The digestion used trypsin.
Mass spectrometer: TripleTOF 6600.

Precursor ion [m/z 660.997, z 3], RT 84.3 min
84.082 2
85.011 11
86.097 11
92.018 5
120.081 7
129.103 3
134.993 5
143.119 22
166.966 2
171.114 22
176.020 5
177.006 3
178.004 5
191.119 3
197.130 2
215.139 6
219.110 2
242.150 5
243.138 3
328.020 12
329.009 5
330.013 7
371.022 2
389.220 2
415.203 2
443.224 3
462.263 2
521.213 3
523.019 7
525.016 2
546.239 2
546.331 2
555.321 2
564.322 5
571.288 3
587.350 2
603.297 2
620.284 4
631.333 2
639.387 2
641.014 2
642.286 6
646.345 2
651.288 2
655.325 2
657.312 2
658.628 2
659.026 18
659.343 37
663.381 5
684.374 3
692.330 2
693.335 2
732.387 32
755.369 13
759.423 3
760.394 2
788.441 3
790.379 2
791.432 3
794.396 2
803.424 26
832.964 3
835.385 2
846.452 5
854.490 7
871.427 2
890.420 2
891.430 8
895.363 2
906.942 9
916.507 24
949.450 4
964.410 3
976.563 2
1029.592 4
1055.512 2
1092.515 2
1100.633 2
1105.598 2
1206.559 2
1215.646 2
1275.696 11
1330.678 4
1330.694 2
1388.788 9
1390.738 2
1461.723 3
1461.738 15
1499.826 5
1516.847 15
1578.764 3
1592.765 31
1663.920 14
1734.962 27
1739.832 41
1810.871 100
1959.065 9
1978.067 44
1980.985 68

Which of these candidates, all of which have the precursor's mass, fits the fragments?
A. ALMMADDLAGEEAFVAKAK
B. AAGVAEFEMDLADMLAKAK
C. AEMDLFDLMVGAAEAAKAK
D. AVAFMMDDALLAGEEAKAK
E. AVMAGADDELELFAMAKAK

AVAFMMDDALLAGEEAKAK, choice D. Matched fragment ions of the b and y series: 1 for A, 1 for B, 1 for C, 14 for D and 2 for E.

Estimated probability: 0.99
Peak labels:
ion	m/z
y17+	1810.871
prec+	1980.985
y16+	1739.832
y7+	732.387
y15+	1592.765
y8+	803.424
y9+	916.507
a2+	143.119
b2+	171.114
imm. L/I	86.097
imm. F	120.081
b3+	242.150
y10+	1029.592
y13+	1330.678
y14+	1461.723
y1-H2O+	129.103
prec-NH3+++	655.325
y11+	1100.633
b4+	389.220
y12+	1215.646
imm. K-NH3	84.082
Probable co-eluting peptide: VLNIFPSVDTPTC(+57.02)ATSVR (3+, m/z 659.67): y4+ 462.263, b5+ 587.350, y6+ 693.335, y8+ 891.430